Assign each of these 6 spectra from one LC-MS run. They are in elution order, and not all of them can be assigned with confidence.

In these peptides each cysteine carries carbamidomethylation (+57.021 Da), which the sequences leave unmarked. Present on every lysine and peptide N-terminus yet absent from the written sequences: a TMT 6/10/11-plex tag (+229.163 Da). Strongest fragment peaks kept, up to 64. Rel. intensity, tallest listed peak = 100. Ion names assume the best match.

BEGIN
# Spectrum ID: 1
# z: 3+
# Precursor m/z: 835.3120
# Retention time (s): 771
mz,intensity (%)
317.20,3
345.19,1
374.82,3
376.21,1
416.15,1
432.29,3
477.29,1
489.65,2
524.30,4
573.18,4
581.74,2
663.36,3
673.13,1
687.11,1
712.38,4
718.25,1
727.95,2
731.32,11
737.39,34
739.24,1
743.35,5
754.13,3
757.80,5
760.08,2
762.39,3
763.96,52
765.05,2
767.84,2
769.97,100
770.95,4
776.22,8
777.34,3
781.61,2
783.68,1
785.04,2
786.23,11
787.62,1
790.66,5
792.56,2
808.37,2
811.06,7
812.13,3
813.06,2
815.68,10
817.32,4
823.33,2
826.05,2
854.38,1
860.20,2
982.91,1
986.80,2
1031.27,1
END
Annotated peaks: y4++ (374.82); y5++ +D (432.29); y9++ (712.38); b10++ (763.96); y4-NH3+ (731.32); y7-H3PO4++ (524.30); y8-H3PO4++ (581.74); y9-H3PO4++ (663.36)
Interpretation: DAS(ph)SDS(ph)EYDS(ph)DDDRTK (55%) or DASS(ph)DS(ph)EYDS(ph)DDDRTK (30%) or another sequence or form (15%)

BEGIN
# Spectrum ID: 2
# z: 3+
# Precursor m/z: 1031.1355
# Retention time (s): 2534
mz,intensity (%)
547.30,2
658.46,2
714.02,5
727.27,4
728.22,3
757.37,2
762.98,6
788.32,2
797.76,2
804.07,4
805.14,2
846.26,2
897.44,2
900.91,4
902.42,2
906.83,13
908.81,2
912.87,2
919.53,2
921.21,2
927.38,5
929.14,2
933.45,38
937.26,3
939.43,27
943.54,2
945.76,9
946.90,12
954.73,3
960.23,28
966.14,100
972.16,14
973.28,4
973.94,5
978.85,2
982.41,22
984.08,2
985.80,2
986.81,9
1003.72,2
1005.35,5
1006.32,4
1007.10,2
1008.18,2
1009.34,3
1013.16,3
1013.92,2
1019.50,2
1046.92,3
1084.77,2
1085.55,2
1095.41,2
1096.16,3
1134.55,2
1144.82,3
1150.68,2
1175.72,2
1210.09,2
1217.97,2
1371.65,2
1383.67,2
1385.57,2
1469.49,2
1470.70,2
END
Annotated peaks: y4+ (547.30); y7+ +DQE (919.53); y12++ (762.98); y7-NH3+ (902.42); y12-H3PO4++ (714.02); y16-NH3++ (986.81); b13-H3PO4++ (954.73); b15-H3PO4++ (1095.41); y15++ or b12++ (946.90)
Interpretation: AKS(ph)PT(ph)PSLS(ph)PARNS(ph)DQEGGGK (45%) or AKS(ph)PTPS(ph)LS(ph)PARNS(ph)DQEGGGK (25%) or AKS(ph)PT(ph)PS(ph)LS(ph)PARNSDQEGGGK (15%) or AKS(ph)PT(ph)PS(ph)LSPARNS(ph)DQEGGGK (10%)

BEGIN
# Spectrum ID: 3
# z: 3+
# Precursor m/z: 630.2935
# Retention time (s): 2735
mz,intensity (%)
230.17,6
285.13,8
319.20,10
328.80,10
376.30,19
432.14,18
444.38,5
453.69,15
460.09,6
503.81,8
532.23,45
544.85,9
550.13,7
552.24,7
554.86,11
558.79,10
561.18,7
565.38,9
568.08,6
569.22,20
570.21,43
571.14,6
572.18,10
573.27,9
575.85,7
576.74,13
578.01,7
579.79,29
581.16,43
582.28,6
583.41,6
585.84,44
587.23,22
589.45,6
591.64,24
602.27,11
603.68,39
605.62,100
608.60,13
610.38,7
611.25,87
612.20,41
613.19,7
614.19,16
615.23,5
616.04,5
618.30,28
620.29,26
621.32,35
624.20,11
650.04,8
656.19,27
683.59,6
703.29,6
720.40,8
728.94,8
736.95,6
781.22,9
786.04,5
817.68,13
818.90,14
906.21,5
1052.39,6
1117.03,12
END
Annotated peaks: y3+ +SGR (319.20); y4+ +L (432.14); y5+ +H (569.22); y5++ (285.13); y6+ +S (656.19); y6++ (328.80); y8+ +SY (906.21); y8++ (453.69); y10++ +SD (554.86); y11++ +L (611.25); y13++ +PS (703.29); b3+ +SS(ph)P (581.16); b5+ +SL (781.22); b12++ (786.04); y5-NH3+ (552.24); y11-H2O++ (602.27); b4-H3PO4+ (570.21); b8-H2O+ (1052.39); b11-H2O++ (720.40); b12-H3PO4++ (736.95); precursor-H2O+++ (624.20); b4-H3PO4+ iso1 (571.14); b3+ iso1 (582.28)
Interpretation: SS(ph)PSLSDSYSHLSGR (80%) or S(ph)SPSLSDSYSHLSGR (10%) or SSPS(ph)LSDSYSHLSGR (5%)

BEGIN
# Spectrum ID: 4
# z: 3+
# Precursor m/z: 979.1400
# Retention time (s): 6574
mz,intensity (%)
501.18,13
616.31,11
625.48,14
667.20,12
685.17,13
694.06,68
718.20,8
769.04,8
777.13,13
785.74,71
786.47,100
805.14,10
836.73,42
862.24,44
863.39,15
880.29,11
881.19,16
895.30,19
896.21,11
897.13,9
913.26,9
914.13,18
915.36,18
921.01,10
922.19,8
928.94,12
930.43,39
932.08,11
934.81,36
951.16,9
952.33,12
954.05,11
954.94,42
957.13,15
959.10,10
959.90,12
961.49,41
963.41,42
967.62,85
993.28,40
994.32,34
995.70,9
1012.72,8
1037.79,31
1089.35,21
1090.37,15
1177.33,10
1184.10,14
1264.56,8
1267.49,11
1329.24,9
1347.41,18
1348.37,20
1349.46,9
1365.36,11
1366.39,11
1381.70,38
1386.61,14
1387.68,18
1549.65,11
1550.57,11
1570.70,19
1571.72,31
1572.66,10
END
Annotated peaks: y6+ (718.20); y7+ +S (805.14); y10+ +NLG (1089.35); y13+ +PSL (1386.61); y13++ (694.06); y15+ +PS (1570.70); y15++ (785.74); y16++ +T (836.73); y17++ +S (880.29); b3+ +PSS (501.18); b7+ (993.28); b9+ +PS (1177.33); b10+ +S (1264.56); b11+ +T (1365.36); b13+ +PS (1549.65); b5-H3PO4+ (667.20); b7-H3PO4+ (895.30); b11-H3PO4+ (1267.49); b11-H2O+ (1347.41); b17-H3PO4++ (932.08); b6+ or y8+ (862.24); y20++ or b18++ (1037.79); b7-H3PO4+ iso1 (896.21); b11+ iso1 (1366.39); b13+ iso1 (1550.57)
Interpretation: PSSPS(ph)PMPSSTPSPSLNLGSTEEAIR (45%) or PSSPSPMPS(ph)STPSPSLNLGSTEEAIR (10%) or PSS(ph)PSPMPSSTPSPSLNLGSTEEAIR (10%) or PSSPSPMPSST(ph)PSPSLNLGSTEEAIR (10%) or another sequence or form (25%)

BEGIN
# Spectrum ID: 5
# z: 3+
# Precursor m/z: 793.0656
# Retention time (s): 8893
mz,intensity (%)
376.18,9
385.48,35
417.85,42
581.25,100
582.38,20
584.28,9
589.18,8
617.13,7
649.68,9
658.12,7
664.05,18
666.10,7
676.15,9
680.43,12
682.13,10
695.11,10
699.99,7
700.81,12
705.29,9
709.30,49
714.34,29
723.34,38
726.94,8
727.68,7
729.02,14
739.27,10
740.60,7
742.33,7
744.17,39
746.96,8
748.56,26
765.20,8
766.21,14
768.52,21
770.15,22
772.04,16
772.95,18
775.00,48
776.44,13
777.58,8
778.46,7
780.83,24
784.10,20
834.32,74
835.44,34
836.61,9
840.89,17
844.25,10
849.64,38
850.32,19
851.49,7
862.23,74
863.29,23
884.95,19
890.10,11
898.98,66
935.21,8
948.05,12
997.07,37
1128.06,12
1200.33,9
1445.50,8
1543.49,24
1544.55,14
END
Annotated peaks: y5+ (581.25); y6+ +V (680.43); y8+ +PG (834.32); y8++ (417.85); y13++ (666.10); b3+ +PYV (589.18); b4+ +S (676.15); b5+ +W (862.23); b10++ (664.05); b12+ +SE (1543.49); b15++ +PGV (898.98); b17++ +PV (997.07); y13-H3PO4++ (617.13); y14-H2O++ (700.81); y18-H2O++ (935.21); b5-H2O+ (844.25); b12-H3PO4+ (1445.50); b12-H3PO4++ (723.34); b15-H3PO4++ (850.32); b17-H3PO4++ (948.05); b13-H3PO4++ or b12++ (772.04); y5+ iso1 (582.38); y8+ iso1 (835.44); b5+ iso1 (863.29); b12+ iso1 (1544.55)
Interpretation: PYVSWPSS(ph)GGSEPGVPVPLR (40%) or PYVSWPS(ph)SGGSEPGVPVPLR (25%) or PYVSWPSSGGS(ph)EPGVPVPLR (25%)

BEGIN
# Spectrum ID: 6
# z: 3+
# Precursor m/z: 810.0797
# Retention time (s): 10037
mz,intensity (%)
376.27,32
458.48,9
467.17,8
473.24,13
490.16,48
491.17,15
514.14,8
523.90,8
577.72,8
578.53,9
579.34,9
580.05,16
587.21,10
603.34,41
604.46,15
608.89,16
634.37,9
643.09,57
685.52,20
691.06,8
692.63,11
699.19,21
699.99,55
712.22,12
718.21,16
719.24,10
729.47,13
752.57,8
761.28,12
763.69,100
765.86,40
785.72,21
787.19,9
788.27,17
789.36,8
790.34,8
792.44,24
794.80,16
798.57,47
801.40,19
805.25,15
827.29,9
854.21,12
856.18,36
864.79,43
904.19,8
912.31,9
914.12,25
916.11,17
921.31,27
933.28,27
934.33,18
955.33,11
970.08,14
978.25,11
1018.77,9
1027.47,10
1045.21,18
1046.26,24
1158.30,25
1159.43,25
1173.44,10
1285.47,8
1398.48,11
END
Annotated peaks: y1+ +K (376.27); y2+ +N (490.16); y3+ +L (603.34); y4+ +D (718.21); y5+ +S (805.25); y6+ +Q (933.28); y6++ (467.17); y7+ +L (1046.26); y10++ +LGS(ph) (692.63); y12++ +SM (801.40); b5+ (712.22); b6+ +D (827.29); b7+ +S (914.12); b8+ +M (1045.21); b9+ +L (1158.30); b9++ (580.05); b14++ (856.18); y5-H2O+ (787.19); y5-NH3+ (788.27); y10-H3PO4+ (1285.47); y12-H3PO4++ (752.57); b12-H3PO4++ (699.19); b13-H3PO4++ (763.69); b15-H3PO4++ (864.79); b15-H2O++ (904.19); y10-H3PO4++ or b11-H3PO4++ (643.09); y2+ iso1 (491.17); y3+ iso1 (604.46); y5-NH3+ iso1 (789.36); y6+ iso1 (934.33)
Interpretation: PGSQLDSMLGS(ph)LQSDLNK (85%) or PGSQLDS(ph)MLGSLQSDLNK (10%)

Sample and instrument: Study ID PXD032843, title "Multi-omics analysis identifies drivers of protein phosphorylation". The sample was prepared from Mus musculus. Recorded for this sample: strain: Collaborative Cross strains (mixed in multiplex); material: liver; treatment: fasted 6 hours; extract: Fe-NTA phosphopeptide enrichment; multiplexed samples: male and female mice of 58 Collaborative Cross strains plus pooled reference. The protein sample was treated with trypsin for digestion. Ion dissociation was performed by CID. Expect fragment mass errors of up to 0.5 m/z.